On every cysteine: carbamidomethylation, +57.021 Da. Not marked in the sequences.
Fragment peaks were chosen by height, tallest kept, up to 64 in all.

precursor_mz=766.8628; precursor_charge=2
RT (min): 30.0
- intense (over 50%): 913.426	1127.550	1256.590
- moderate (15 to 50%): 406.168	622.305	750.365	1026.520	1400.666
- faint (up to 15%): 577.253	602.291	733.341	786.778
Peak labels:
mz,ion
622.305,y6
750.365,y7
913.426,y8
1026.520,y9
1127.550,y10
1256.590,y11
406.168,b3
733.341,y7-NH3
602.291,b5-H2O
Match: FEETLYQSTTEGK
ID confidence: 99%
Calculated mass: 1531.7042 Da
Error: +4.5 ppm
Bonds covered: 6 of 12
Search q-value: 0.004
Precursor neutral mass: 1531.711 Da

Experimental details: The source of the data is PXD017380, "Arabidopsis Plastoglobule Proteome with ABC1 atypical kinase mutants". The sample was prepared from Arabidopsis thaliana. Conditions of this sample: strain: Col-0; time: 2.5 weeks growth; medium: soil, 16 hour photoperiod. Digested with trypsin. The mass spectrometer was Q Exactive.